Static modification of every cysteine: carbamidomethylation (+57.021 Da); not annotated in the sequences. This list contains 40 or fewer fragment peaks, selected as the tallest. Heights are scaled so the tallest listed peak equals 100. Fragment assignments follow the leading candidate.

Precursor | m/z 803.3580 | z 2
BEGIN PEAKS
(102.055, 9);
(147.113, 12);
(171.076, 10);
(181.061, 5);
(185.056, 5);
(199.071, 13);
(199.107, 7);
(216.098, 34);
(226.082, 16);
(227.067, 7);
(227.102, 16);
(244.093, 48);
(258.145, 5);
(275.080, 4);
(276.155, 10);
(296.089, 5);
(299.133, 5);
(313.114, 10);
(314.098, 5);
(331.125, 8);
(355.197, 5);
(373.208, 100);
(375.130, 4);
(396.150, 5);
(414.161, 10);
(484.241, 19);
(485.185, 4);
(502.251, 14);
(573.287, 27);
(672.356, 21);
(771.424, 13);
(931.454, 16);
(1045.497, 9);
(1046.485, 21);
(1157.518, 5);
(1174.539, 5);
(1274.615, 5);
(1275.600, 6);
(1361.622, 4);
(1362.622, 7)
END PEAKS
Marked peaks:
ion	m/z
y1	147.113
y2	276.155
y3	373.208
y4	502.251
y5	573.287
y6	672.356
y7	771.424
y8	931.454
y9	1046.485
y10	1174.539
y12	1362.622
b2	244.093
b3	331.125
y2-H2O	258.145
y3-H2O	355.197
y4-H2O	484.241
y10-NH3	1157.518
b2-H2O	226.082
b2-NH3	227.067
b3-H2O	313.114
b3-NH3	314.098
b4-H2O	414.161
a2	216.098
EP-CO internal	199.107
EP internal	227.102
N[+0.9840]CV internal	375.130
imm. E	102.055
Peptide: NESTQN[+0.9840]CVVAEPEK (good, 90%) or NESTQ[+0.9840]NCVVAEPEK (speculative, 10%)
The doubt is over which residue is modified.
Mass error: +1.6 ppm
Protein match: Alpha-S1-casein (CSN1S1, P47710)
Protein positions: 69-82
Order not shown by the fragments: N1-E2

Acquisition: The origin of the sample is Homo sapiens. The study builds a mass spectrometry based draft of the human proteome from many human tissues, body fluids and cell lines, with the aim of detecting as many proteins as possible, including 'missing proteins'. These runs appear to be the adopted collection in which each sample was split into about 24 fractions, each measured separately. Digestion protease: trypsin. Precursors were fragmented using HCD.